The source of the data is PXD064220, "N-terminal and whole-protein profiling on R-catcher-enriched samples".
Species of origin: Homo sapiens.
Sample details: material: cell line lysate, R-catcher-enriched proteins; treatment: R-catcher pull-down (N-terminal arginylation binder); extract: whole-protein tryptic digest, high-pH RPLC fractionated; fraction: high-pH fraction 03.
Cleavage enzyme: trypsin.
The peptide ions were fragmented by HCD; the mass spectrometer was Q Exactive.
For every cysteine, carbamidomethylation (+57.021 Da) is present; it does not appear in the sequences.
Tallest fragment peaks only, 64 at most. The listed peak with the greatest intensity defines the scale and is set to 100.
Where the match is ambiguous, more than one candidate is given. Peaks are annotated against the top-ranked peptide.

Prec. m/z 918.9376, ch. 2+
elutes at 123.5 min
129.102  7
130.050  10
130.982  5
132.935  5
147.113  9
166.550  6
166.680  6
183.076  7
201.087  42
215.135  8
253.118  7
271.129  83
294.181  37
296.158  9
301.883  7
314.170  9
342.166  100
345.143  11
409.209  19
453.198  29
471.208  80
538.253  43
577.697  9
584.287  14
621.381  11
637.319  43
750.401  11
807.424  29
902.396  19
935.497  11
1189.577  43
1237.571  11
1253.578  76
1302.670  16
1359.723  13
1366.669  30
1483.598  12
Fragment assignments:
y1-H2O	129.102
y1	147.113
internal-EA-H2O	183.076
internal-EA	201.087
b2-H2O	253.118
b2	271.129
y2	294.181
a3	314.170
b3	342.166
y3	409.209
b4-H2O	453.198
b4	471.208
y4	538.253
b5	584.287
y5	637.319
y6	750.401
y7	807.424
b8	902.396
y11-CH4SO	1189.577
y11	1253.578
y12-CH4SO	1302.670
y12	1366.669
Putative peptide: [Formyl]-LEAELGNM[Oxidation]QGLVEDFK
Match confidence: very likely
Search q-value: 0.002
Protein's organism: Homo sapiens